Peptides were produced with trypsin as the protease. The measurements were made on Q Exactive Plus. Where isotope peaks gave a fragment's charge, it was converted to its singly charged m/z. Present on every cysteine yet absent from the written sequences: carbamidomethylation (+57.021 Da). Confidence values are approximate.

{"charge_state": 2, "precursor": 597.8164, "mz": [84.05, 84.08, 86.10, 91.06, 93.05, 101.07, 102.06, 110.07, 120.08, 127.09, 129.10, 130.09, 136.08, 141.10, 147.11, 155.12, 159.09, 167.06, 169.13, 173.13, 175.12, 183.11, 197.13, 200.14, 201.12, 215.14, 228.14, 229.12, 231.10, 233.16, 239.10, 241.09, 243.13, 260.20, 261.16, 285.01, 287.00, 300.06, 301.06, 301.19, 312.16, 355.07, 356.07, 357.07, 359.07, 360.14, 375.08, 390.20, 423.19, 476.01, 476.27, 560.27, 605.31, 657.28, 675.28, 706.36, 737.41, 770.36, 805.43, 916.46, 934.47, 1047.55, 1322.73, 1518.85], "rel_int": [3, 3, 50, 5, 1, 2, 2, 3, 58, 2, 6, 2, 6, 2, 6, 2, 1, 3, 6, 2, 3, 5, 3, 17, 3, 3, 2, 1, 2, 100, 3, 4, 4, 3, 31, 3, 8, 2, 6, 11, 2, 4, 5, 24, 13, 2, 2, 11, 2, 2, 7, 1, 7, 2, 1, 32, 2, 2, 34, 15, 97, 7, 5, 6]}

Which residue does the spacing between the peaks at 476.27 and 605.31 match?
The match is glutamate (E): gap 129.04, residue mass 129.04.

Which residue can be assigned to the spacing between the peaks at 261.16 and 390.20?
The gap amounts to 129.04; the matching residue is glutamate (E) at residue mass 129.04.

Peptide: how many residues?
It contains 10 residues.

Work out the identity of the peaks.
  147.11 y1 +K
  260.20 y2 +L
  476.27 y4 +ES
  605.31 y5 +E
  706.36 y6 +T
  805.43 y7 +V
  934.47 y8 +E
  1047.55 y9 +I
  261.16 b2 +FI
  390.20 b3 +E
  129.10 y1-H2O
  130.09 y1-NH3
  916.46 y8-H2O
  233.16 a2
  173.13 int(VT-CO)
  183.11 int(VT-H2O)
  201.12 int(VT)
  215.14 int(IE-CO)
  229.12 int(EV)
  231.10 int(TE)
  243.13 int(IE)
  360.14 int(TEE)
  84.05 immonium E-H2O
  84.08 immonium K-NH3
  86.10 immonium L/I
  102.06 immonium E
  120.08 immonium F

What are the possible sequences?
FIEVTEESLK (0.99)

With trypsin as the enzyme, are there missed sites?
No, none.

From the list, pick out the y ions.
y1, y2, y4, y5, y6, y7, y8 and y9.